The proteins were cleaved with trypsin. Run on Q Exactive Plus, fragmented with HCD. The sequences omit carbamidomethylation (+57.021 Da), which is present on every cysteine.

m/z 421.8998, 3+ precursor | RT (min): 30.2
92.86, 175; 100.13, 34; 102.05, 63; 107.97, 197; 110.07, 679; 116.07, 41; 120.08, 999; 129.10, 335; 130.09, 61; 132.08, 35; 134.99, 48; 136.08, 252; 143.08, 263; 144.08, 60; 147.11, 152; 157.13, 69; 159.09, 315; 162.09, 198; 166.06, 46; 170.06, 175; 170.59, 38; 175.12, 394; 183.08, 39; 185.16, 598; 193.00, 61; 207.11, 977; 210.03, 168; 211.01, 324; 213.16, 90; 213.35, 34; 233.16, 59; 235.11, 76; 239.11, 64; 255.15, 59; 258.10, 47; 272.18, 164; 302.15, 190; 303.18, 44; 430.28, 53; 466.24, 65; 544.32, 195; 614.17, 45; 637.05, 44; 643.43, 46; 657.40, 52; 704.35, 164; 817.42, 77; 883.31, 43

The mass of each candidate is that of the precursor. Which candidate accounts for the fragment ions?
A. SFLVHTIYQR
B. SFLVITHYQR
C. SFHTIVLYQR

SFLVITHYQR (B).

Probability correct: 99%
Fragment annotation: imm F (120.08), a2 (207.11), imm H (110.07), internal LV-CO (185.16), y1 (175.12), imm Y (136.08), y4(2+) (302.15), y5 (704.35), internal LV (213.16), y6 (817.42), b2 (235.11), y3 (466.24), internal TH (239.11), y2 (303.18)